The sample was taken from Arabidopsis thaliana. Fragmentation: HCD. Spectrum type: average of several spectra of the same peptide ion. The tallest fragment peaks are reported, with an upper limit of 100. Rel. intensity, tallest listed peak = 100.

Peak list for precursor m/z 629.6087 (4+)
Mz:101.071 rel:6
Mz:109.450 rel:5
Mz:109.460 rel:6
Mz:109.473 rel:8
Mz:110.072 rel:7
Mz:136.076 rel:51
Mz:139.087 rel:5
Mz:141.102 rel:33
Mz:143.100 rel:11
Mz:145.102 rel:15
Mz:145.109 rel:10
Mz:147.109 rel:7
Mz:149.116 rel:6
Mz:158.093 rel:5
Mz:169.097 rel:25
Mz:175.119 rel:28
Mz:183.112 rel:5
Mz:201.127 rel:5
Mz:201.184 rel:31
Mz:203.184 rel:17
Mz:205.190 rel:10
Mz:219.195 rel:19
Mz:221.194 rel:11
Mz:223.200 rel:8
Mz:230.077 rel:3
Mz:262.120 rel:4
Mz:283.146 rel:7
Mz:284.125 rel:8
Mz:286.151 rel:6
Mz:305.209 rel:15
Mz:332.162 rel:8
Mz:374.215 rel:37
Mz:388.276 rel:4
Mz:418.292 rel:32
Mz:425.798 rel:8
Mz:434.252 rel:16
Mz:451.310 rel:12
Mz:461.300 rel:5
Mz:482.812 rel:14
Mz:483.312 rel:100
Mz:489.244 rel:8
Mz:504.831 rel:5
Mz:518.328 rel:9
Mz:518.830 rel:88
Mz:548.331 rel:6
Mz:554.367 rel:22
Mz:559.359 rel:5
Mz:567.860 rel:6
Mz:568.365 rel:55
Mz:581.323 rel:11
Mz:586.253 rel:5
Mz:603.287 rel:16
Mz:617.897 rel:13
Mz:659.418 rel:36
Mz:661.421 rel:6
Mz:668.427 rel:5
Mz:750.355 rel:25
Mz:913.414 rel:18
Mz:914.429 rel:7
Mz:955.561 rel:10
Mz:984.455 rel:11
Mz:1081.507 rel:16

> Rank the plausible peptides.
#1 (itraq8)-IK(itraq8)DAVVTVPAYFNDAQR	99%

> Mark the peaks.
175.119 y1 | 374.215 y3 | 489.244 y4 | 603.287 y5 | 750.355 y6 | 913.414 y7 | 984.455 y8 | 1081.507 y9 | 418.292 b1 | 425.798 b2²⁺ | 483.312 b3²⁺ | 518.830 b4²⁺ | 568.365 b5²⁺ | 617.897 b6²⁺ | 668.427 b7²⁺ | 158.093 y1-NH3 | 286.151 y2-NH3 | 586.253 y5-NH3 | 559.359 b5-H2O²⁺ | 659.418 b7-H2O²⁺ | 141.102 int PA-CO | 169.097 int PA | 183.112 int VT-H2O | 201.127 int VT | 230.077 int ND | 262.120 int FN | 332.162 int PAY | 548.331 int K(itraq8)D | 101.071 imm. Q | 136.076 imm. Y | 305.209 intact tag | 914.429 y7 M+1

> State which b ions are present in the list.
b1, b2, b3, b4, b5, b6 and b7.

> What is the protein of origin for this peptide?
Heat shock 70 kDa protein BIP1 (BIP1, Q9LKR3), residues 171 to 187 (not unique: other genes encoding it, 1).